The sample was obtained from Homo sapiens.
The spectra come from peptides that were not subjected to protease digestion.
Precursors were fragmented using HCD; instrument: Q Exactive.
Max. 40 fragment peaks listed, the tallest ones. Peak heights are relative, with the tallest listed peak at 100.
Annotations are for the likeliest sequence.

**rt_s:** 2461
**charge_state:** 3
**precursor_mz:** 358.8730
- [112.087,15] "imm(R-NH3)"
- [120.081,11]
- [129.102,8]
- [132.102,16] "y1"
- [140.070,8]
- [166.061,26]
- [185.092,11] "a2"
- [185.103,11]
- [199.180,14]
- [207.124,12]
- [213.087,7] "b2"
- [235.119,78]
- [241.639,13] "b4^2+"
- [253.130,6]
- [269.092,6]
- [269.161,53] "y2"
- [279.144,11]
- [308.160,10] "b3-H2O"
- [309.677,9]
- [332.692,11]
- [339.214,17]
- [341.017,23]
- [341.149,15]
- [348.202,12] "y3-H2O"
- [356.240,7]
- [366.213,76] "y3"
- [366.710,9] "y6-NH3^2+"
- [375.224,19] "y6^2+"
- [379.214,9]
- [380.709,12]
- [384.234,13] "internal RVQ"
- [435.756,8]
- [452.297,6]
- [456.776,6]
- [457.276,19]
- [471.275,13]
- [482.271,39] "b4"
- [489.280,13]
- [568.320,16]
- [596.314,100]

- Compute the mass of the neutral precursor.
  (m/z − 1.00728) × 3 = 1073.597 Da.

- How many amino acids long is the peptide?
  Its length is 9 residues.

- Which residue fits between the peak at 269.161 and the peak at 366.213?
  Measured gap 97.052 versus residue mass 97.053: a match to proline (P).

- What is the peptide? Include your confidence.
  DPLRVQPHL - very strong

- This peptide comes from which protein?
  Dynein axonemal heavy chain 3 (DNAH3, Q8TD57), residues 1191 to 1199; it is shared, with other genes numbering 1.